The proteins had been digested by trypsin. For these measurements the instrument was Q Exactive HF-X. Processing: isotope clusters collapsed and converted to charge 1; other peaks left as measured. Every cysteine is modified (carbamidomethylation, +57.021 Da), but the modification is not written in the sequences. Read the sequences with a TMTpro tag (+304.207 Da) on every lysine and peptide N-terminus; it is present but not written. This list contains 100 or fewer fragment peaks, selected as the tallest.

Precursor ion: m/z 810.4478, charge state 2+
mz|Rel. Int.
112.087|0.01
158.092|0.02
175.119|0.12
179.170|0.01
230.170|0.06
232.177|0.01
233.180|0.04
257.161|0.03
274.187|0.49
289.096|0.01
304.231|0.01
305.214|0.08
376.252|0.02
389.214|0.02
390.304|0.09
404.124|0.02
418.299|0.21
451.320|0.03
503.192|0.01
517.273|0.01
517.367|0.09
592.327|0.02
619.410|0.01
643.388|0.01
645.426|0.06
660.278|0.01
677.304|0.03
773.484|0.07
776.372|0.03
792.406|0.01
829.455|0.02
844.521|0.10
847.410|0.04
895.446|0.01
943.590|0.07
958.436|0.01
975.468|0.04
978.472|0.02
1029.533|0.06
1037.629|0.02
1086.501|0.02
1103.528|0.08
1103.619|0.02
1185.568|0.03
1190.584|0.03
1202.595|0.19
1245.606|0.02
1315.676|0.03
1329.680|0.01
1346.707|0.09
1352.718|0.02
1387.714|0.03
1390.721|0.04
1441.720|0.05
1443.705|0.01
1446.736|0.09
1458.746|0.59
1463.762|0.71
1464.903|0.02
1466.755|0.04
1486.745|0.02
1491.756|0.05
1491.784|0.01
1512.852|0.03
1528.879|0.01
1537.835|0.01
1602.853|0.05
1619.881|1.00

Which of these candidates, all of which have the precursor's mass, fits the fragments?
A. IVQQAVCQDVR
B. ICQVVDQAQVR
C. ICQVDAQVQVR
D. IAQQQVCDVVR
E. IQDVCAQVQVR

It is A, IVQQAVCQDVR.

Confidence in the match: 0.99
Identified fragments: 112.087 immonium R-NH3; 158.092 y1-NH3+; 175.119 y1+; 257.161 y2-NH3+; 274.187 y2+; 305.214 whole tag; 389.214 y3+; 390.304 a1+; 404.124 internal CQD; 418.299 b1+; 503.192 internal VCQD; 517.273 y4+; 517.367 b2+; 645.426 b3+; 660.278 y5-NH3+; 677.304 y5+; 773.484 b4+; 776.372 y6+; 844.521 b5+; 847.410 y7+; 943.590 b6+; 958.436 y8-NH3+; 975.468 y8+; 1086.501 y9-NH3+; 1103.528 y9+; 1103.619 b7+; 1185.568 y10-NH3+; 1202.595 y10+; 1329.680 b9-NH3+; 1346.707 b9+; 1619.881 precursor+